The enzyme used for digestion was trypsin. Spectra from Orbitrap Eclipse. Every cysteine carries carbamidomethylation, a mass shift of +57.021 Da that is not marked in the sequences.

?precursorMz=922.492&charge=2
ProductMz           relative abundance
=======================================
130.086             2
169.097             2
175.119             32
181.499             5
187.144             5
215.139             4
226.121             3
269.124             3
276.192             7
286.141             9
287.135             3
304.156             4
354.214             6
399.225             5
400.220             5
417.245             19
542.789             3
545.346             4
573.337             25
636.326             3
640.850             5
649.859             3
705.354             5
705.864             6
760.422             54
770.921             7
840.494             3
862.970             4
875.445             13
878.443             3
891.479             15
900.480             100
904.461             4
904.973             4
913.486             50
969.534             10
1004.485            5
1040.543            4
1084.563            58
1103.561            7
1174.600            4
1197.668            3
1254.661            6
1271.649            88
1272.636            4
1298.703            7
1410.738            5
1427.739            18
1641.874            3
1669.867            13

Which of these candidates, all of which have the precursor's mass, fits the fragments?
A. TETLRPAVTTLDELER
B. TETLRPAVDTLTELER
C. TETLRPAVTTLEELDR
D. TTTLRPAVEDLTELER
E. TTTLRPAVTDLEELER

Answer: D, TTTLRPAVEDLTELER. Totals of matched b and y ions: 10 for A, 12 for B, 4 for C, 22 for D and 16 for E.

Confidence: 99%
Fragment annotation: 169.10 = internal-PA, 175.12 = y1, 187.14 = internal-TL-CO, 215.14 = internal-TL, 286.14 = b3-H2O, 287.14 = y2-NH3, 304.16 = y2, 399.23 = b4-H2O, 400.22 = y3-NH3, 417.25 = y3, 542.79 = b10++, 573.34 = b5, 636.33 = y11++, 640.85 = b12-H2O++, 649.86 = b12++, 705.35 = b13-H2O++, 705.86 = b13-NH3++, 760.42 = y6, 770.92 = b14++, 840.49 = b8, 862.97 = y15-H2O++, 875.45 = y7, 913.49 = p-H2O++, 969.53 = b9, 1004.49 = y8, 1084.56 = b10, 1103.56 = y9, 1174.60 = y10, 1197.67 = b11, 1271.65 = y11, 1298.70 = b12, 1410.74 = b13-NH3, 1427.74 = b13, 1641.87 = y14, 1669.87 = b15